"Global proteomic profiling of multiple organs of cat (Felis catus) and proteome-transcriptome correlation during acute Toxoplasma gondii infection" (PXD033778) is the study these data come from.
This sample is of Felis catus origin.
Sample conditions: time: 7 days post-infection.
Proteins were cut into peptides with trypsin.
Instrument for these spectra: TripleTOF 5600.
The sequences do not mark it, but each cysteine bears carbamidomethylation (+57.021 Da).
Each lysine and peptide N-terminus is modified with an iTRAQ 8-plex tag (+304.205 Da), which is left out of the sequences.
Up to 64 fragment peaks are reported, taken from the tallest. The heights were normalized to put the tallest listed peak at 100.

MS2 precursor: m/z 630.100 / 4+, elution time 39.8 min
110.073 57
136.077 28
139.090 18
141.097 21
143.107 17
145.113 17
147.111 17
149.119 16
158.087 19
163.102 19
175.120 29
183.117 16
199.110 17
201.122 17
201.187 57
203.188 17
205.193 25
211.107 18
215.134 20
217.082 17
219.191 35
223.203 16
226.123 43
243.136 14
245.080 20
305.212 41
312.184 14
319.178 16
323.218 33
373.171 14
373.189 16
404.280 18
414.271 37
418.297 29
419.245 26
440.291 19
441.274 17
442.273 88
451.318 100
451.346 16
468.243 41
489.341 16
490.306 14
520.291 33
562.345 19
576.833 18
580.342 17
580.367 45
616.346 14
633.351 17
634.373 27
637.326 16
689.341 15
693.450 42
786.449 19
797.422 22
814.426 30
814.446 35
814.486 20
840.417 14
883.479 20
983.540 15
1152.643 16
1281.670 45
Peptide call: HPQFPAGLEVTDEVLEK (99%)
Mods: only the fixed ones
Calculated mass: 2516.3736 Da
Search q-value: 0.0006
Protein match: Huntingtin interacting protein 1 related (HIP1R, A0ABI7YNX3)
Location: 147-163
Protein's organism: Felis catus
Residues whose order the peaks leave open: P2-F4, P5-G7, V10-V14
Peak annotations:
110.073 57 immonium H
136.077 28 ?
139.090 18 ?
141.097 21 ?
143.107 17 ?
145.113 17 ?
147.111 17 ?
149.119 16 ?
158.087 19 ?
163.102 19 ?
175.120 29 ?
183.117 16 ?
199.110 17 ?
201.122 17 ?
201.187 57 ?
203.188 17 ?
205.193 25 ?
211.107 18 ?
215.134 20 ?
217.082 17 ?
219.191 35 ?
223.203 16 ?
226.123 43 ?
243.136 14 ?
245.080 20 ?
305.212 41 intact tag
312.184 14 ?
319.178 16 ?
323.218 33 ?
373.171 14 ?
373.189 16 internal PQF
404.280 18 ?
414.271 37 a1
418.297 29 ?
419.245 26 ?
440.291 19 ?
441.274 17 ?
442.273 88 b1
451.318 100 y1
451.346 16 ?
468.243 41 ?
489.341 16 ?
490.306 14 ?
520.291 33 b7^2
562.345 19 y2-H2O
576.833 18 b8^2
580.342 17 ?
580.367 45 y2
616.346 14 ?
633.351 17 ?
634.373 27 ?
637.326 16 ?
689.341 15 ?
693.450 42 y3
786.449 19 ?
797.422 22 b4-NH3
814.426 30 ?
814.446 35 b4
814.486 20 ?
840.417 14 ?
883.479 20 ?
983.540 15 ?
1152.643 16 b8
1281.670 45 b9